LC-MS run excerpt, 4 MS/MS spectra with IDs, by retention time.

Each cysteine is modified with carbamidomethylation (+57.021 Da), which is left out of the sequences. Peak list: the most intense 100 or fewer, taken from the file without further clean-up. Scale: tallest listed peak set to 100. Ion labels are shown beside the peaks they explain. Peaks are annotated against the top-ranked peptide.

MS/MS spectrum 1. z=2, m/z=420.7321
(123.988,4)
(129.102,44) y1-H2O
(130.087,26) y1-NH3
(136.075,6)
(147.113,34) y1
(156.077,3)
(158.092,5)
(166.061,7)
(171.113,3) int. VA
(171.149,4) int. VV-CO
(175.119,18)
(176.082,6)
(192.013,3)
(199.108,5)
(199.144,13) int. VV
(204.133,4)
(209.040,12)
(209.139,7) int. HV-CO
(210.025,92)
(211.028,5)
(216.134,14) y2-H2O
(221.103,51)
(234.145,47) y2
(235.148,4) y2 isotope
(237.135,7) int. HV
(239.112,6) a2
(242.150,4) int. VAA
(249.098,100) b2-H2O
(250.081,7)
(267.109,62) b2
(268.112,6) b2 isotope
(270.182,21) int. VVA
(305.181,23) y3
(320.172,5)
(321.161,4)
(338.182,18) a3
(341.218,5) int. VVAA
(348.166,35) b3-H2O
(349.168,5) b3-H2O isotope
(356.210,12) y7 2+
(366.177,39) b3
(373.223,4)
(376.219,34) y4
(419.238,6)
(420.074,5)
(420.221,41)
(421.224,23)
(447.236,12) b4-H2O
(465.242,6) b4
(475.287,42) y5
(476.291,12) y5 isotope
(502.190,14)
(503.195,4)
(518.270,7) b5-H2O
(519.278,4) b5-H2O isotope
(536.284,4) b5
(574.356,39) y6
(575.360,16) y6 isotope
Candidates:
1. EHVVAASK (firm)
Calculated mass: 839.4501 Da
Share of listed intensity explained: 68%
Cleavages seen: 7 of 7

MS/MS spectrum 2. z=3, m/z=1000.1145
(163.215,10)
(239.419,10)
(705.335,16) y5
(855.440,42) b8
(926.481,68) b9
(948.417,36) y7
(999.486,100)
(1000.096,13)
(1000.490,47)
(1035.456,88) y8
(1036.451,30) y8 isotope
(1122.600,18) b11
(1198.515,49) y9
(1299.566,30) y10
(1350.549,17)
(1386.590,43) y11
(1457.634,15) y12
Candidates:
1. KSPCPSVVAPVCGSDASTYSNECELQR (good)
Calculated mass: 2997.3267 Da
Share of listed intensity explained: 69%
Cleavages seen: 10 of 26

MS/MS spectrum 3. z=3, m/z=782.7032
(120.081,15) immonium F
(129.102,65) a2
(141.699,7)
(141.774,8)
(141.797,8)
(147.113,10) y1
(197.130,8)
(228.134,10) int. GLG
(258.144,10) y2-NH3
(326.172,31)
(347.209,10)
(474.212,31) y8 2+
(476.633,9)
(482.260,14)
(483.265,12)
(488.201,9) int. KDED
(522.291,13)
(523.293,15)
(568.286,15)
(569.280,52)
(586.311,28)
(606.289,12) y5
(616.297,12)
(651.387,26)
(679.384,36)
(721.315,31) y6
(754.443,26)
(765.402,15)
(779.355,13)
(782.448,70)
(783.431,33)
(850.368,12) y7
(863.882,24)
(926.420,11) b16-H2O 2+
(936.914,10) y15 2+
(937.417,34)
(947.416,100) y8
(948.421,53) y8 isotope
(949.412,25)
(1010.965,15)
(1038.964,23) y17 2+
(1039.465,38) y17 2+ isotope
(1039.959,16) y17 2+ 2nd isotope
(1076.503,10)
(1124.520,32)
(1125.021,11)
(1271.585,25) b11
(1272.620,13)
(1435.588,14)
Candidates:
1. VGLGFFYKDEDKPEDEMAQK (good)
Calculated mass: 2345.0886 Da
Share of listed intensity explained: 43%
Cleavages seen: 8 of 19

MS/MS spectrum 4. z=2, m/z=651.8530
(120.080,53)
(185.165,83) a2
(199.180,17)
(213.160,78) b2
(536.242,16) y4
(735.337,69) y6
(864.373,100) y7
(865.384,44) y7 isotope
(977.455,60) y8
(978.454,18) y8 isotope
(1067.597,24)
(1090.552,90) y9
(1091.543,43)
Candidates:
1. IVLLEAQMEEK (firm)
Calculated mass: 1301.6901 Da
Share of listed intensity explained: 80%
Cleavages seen: 5 of 10

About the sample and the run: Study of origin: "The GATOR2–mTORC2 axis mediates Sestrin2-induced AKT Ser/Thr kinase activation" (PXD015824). The sample under study is from Homo sapiens. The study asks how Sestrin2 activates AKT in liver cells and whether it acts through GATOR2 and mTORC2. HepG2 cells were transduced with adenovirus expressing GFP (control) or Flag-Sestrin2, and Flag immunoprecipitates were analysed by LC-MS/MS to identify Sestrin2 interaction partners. Sample details: strain: HepG2; material: cell lysate; extract: anti-Flag pull-down; time: 24 h after adenovirus. Cleaved with trypsin. The mass spectrometer used was Orbitrap Fusion, with HCD as the fragmentation method.